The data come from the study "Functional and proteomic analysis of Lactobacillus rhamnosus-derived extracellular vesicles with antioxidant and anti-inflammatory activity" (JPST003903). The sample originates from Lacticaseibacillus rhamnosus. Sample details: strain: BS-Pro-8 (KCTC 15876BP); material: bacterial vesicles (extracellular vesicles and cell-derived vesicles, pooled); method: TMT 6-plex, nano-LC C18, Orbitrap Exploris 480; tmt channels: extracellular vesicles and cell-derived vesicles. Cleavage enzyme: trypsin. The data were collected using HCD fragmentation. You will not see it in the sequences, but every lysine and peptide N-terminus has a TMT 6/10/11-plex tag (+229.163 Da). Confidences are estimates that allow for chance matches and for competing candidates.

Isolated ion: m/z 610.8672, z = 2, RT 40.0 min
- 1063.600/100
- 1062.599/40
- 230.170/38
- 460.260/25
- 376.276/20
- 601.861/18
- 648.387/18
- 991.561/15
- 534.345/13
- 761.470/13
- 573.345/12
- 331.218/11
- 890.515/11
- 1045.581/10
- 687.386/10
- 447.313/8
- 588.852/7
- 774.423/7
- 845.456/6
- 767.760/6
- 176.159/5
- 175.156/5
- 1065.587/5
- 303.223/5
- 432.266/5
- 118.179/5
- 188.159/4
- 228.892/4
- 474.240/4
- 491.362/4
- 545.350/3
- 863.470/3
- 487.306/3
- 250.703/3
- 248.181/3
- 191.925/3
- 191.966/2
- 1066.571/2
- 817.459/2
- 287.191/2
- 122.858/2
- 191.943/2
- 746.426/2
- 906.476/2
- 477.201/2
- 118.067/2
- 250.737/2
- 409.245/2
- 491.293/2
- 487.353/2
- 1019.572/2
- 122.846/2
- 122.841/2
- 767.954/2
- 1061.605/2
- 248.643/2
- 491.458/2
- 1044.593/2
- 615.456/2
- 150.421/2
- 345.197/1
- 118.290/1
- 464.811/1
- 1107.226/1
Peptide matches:
* TEINSAK (prob. 0.99)
Formula: C47[13C]8H95N11[15N]2O17 | Theoretical neutral mass: 1219.7178 Da | Mass error: +1.7 ppm | Bond coverage: 6 of 6 | Neutral mass: 1219.720 Da | Stretches of unproven order: none
Explained peaks:
intact tag 230.170
a1+ 303.223
b1+ 331.218
y1+ 376.276
a2+ 432.266
y2+ 447.313
b2+ 460.260
y3+ 534.345
a3+ 545.350
b3+ 573.345
prec-H2O++ 601.861
y4+ 648.387
b4+ 687.386
a5+ 746.426
y5+ 761.470
b5+ 774.423
a6+ 817.459
b6+ 845.456
y6+ 890.515